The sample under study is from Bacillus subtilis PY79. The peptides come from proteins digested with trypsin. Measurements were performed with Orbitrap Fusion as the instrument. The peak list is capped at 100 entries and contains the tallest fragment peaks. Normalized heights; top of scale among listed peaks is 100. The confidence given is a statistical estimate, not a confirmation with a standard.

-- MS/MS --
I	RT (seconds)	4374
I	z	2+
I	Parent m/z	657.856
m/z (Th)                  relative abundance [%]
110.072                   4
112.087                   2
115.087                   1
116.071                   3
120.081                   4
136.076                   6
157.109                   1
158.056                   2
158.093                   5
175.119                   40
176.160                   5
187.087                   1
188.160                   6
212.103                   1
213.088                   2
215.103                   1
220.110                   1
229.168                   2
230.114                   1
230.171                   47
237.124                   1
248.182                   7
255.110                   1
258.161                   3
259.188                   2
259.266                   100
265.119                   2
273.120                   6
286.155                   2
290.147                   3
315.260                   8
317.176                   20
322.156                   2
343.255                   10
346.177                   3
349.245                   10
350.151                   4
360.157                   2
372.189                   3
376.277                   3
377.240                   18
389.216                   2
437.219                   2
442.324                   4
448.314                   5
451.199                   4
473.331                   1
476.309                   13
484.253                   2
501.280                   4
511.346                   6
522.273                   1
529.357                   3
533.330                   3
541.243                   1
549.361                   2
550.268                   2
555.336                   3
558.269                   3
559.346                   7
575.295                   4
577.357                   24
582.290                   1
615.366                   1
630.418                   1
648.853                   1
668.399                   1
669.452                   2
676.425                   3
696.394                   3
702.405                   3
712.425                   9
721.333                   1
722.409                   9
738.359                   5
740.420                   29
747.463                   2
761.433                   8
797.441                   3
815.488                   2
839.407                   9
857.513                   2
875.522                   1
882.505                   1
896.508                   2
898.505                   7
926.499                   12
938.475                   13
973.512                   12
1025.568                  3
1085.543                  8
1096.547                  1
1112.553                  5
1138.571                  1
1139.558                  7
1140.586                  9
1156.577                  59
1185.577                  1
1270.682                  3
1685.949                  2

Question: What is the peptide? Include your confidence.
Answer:
- (tmt)-FVTYWVDR (99%)

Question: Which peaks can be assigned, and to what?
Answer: 175.12 y1+ +R, 290.15 y2+ +D, 389.22 y3+ +V, 575.30 y4+ +W, 738.36 y5+ +Y, 839.41 y6+ +T, 938.48 y7+ +V, 377.24 b1+ +(tmt)-F, 476.31 b2+ +V, 577.36 b3+ +T, 740.42 b4+ +Y, 926.50 b5+ +W, 1025.57 b6+ +V, 1140.59 b7+ +D, 157.11 y1-H2O+, 158.09 y1-NH3+, 273.12 y2-NH3+, 372.19 y3-NH3+, 558.27 y4-NH3+, 721.33 y5-NH3+, 559.35 b3-H2O+, 722.41 b4-H2O+, 349.25 a1+, 448.31 a2+, 549.36 a3+, 712.43 a4+, 898.51 a5+, 648.85 precursor-H2O++, 451.20 int. TYW, 550.27 int. VTYW, 112.09 R-NH3 immonium, 120.08 F immonium, 136.08 Y immonium, 230.17 tag ion